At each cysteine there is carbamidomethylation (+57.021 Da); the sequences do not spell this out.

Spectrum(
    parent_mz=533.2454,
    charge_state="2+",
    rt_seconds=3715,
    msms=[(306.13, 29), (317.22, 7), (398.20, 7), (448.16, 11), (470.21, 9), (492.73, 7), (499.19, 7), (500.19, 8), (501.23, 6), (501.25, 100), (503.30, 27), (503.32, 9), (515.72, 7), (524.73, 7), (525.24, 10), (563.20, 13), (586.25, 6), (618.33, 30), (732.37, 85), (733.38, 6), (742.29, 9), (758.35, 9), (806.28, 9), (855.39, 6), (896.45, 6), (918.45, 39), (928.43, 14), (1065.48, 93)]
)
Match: M[Oxidation]WNDWGLK, 0.99
Formula: C49H68N12O13S | Calculated mass: 1064.4750 Da | Mass error: +1.2 ppm | Bond coverage: 6 of 7 | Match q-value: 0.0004 | Observed mass: 1064.476 Da | Order not fixed by the main ion series: L7-K8
Fragment ions:
a2: 306.13
y3: 317.22
b3: 448.16
b4-CH4SO: 499.19
p-CH4SO^2+: 501.25
y4: 503.30
p-NH3^2+: 524.73
b4: 563.20
y5: 618.33
y6: 732.37
b6: 806.28
y7: 918.45
p: 1065.48

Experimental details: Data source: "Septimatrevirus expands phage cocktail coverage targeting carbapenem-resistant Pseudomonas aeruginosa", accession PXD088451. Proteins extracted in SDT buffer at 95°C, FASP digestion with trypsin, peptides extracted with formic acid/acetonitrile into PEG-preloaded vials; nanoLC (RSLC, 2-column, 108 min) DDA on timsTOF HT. Cleavage enzyme: trypsin. The mass spectrometer used for acquisition was timsTOF HT.